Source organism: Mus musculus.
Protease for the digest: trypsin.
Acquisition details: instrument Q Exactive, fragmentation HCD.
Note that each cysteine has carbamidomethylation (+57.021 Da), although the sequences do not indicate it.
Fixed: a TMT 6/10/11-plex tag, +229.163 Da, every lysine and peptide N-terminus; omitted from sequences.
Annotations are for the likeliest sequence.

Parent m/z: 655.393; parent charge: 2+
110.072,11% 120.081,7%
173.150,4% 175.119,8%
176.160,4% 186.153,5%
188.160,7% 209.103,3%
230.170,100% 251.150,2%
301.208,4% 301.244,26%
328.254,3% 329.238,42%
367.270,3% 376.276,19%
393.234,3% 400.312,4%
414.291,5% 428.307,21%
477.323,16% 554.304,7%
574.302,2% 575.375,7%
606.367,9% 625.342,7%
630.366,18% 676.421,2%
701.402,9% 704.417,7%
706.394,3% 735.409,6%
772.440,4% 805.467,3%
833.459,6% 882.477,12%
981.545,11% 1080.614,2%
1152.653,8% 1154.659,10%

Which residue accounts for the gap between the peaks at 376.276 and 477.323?
The two peaks differ by 101.047; this matches threonine (T), residue mass 101.048.

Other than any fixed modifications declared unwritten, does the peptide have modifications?
Yes, the peptide bears deamidation on Q5.

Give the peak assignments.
{"y1": 376.276, "y2": 477.323, "y3": 606.367, "y4": 735.409, "y5": 882.477, "y6": 981.545, "b1": 329.238, "b2": 428.307, "b3": 575.375, "b4": 704.417, "b5": 833.459, "a1": 301.244, "a2": 400.312, "a4": 676.421, "a5": 805.467, "imm F": 120.081, "cleaved tag": 230.170}

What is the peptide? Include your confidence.
VVFEQ[Deamidated]TK
Confidence: confident

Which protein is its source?
Triosephosphate isomerase (Tpi1, P17751), residues 143 to 149.